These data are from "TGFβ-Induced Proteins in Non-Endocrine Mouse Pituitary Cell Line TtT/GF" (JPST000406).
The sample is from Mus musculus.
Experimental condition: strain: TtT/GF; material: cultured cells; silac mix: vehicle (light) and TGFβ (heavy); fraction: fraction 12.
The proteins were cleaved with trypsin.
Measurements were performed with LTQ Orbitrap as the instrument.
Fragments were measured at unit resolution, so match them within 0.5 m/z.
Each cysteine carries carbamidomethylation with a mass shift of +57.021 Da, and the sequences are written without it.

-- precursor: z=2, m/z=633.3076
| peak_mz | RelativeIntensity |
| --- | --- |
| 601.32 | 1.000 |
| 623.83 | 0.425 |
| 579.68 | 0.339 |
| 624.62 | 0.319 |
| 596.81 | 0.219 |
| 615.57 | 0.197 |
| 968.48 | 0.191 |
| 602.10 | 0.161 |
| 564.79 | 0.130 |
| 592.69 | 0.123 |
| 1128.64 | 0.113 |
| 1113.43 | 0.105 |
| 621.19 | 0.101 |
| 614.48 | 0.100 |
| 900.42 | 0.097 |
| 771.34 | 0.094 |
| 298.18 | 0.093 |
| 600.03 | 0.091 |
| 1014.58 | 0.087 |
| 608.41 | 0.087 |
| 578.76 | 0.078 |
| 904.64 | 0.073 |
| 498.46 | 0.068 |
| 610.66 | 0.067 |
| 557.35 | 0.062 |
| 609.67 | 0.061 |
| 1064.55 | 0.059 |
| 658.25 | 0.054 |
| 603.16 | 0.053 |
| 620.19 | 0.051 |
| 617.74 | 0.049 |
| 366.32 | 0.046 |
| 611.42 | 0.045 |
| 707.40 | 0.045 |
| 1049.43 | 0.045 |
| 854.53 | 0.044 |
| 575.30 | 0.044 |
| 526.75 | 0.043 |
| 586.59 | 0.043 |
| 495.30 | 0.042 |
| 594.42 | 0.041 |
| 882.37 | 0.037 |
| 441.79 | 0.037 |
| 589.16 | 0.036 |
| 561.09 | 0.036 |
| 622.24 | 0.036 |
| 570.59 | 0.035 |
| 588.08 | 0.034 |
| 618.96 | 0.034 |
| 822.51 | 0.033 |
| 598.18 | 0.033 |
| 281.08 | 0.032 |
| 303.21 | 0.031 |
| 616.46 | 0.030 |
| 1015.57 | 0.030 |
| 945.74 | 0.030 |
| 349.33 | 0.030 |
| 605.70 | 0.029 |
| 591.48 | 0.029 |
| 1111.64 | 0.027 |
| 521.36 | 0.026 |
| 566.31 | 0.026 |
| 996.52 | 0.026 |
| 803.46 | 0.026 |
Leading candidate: HCNM[Oxidation]VLENVK[Label:13C(6)]
ID confidence: 99%
Precursor mass error: +0.5 ppm | Matched intensity: 31% | Cleavages seen: 9 of 9 | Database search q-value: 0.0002 | Protein match: Small nuclear ribonucleoprotein Sm D2 (Snrpd2, P62317) | Protein's organism: Mus musculus | Measured neutral mass: 1264.601 Da | Residues the ladder does not order: none
Peak identities:
298.18  b2
349.33  y3-NH3
366.32  y3
495.30  y4
564.79  y9²⁺
591.48  y5-NH3
608.41  y5
623.83  p-H2O²⁺
658.25  b5
707.40  y6
771.34  b6
854.53  y7
882.37  b7-H2O
900.42  b7
968.48  y8
996.52  b8-H2O
1014.58  b8
1015.57  b8 isotope
1111.64  y9-NH3
1113.43  b9
1128.64  y9